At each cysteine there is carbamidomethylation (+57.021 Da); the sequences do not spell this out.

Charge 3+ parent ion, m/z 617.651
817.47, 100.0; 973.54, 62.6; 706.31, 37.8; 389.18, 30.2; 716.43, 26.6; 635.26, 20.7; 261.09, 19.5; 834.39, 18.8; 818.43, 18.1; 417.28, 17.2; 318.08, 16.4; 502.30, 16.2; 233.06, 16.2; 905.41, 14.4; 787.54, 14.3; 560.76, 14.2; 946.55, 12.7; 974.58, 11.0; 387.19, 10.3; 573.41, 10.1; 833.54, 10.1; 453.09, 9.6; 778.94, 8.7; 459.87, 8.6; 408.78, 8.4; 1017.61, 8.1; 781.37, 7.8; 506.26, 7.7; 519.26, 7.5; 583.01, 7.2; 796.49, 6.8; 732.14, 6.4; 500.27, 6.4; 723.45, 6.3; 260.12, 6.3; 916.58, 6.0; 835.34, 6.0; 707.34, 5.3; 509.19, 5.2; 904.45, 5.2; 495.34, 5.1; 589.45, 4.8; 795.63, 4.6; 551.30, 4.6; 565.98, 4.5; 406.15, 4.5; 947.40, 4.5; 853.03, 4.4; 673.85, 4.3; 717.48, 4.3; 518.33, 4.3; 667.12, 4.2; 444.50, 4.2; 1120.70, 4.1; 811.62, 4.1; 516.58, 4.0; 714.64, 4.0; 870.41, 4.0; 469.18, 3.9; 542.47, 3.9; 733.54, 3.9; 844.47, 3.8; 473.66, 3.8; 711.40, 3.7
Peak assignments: [(506.26, "y4+"), (635.26, "y5+"), (318.08, "y5++"), (706.31, "y6+"), (834.39, "y7+"), (905.41, "y8+"), (453.09, "y8++"), (723.45, "y13++"), (406.15, "b3+"), (519.26, "b4+"), (833.54, "b7+"), (417.28, "b7++"), (946.55, "b8+"), (473.66, "b8++"), (1017.61, "b9+"), (573.41, "b10++"), (796.49, "b14++"), (853.03, "b15++"), (261.09, "b2-NH3+"), (389.18, "b3-NH3+"), (502.30, "b4-NH3+"), (787.54, "y14++ or b14-H2O++"), (707.34, "y6+ 13C"), (835.34, "y7+ 13C"), (947.40, "b8+ 13C")]
Assignment: YNQLKDAIAQAEMDLK
Match probability: 99%
Alternatives: none found
Mods: none; Molecular formula: C80H131N21O27S; Matched intensity: 43%; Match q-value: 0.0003; Precursor neutral mass: 1849.931 Da; Order not fixed by the main ion series: Y1-Q3, K5-A7, M13-D14

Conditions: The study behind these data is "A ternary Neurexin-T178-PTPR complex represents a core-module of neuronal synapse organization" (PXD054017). The study covers Mus musculus and Rattus norvegicus. Cleavage enzyme: trypsin. Fragmentation method: CID. Expect fragment mass errors of up to 0.5 m/z.